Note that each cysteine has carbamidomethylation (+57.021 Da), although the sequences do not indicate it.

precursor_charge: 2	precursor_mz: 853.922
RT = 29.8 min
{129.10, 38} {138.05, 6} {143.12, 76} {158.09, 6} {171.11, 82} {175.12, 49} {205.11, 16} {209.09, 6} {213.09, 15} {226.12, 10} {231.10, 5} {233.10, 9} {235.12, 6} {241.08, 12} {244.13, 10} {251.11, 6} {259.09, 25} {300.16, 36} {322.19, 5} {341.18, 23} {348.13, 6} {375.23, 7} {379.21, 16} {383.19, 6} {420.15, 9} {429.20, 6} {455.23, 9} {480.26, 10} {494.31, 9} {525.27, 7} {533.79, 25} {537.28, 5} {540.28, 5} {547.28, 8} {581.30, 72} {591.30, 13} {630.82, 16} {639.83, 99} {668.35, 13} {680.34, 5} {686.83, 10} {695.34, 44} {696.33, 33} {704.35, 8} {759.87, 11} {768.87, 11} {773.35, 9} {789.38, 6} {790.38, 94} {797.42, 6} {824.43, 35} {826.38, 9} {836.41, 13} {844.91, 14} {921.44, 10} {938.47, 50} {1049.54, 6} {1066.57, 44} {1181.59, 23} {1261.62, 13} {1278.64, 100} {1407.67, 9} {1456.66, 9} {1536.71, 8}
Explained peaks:
ion	m/z
a2	143.12
y1-NH3	158.09
b2	171.11
y1	175.12
internal-PD	213.09
internal-EE-CO	231.10
internal-EE-H2O	241.08
internal-DK	244.13
internal-EE	259.09
b3	300.16
y2	322.19
internal-PDK	341.18
y3	379.21
b4	429.20
internal-PDKN	455.23
y4	480.26
y9-NH3 2+	525.27
y9 2+	533.79
y5	581.30
y10 2+	591.30
y11-H2O 2+	630.82
y11 2+	639.83
y12-H2O 2+	695.34
y6	696.33
y12 2+	704.35
y13-H2O 2+	759.87
y13 2+	768.87
y7	824.43
y8-NH3	921.44
y8	938.47
y9-NH3	1049.54
y9	1066.57
y10	1181.59
y11-NH3	1261.62
y11	1278.64
y12	1407.67
Leading candidate: GLEEPDKNKDTTGFR
Assignment confidence: 0.99
Intensity explained: 74%
Cleavages seen: 13 of 14
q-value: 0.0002
Taxon: Treponema denticola
Stretches of unproven order: G1-L2

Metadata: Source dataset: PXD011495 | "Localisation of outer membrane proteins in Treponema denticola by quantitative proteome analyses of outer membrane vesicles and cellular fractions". The biological material was derived from Treponema denticola ATCC 35405. The protease here was trypsin. The data come from Q Exactive.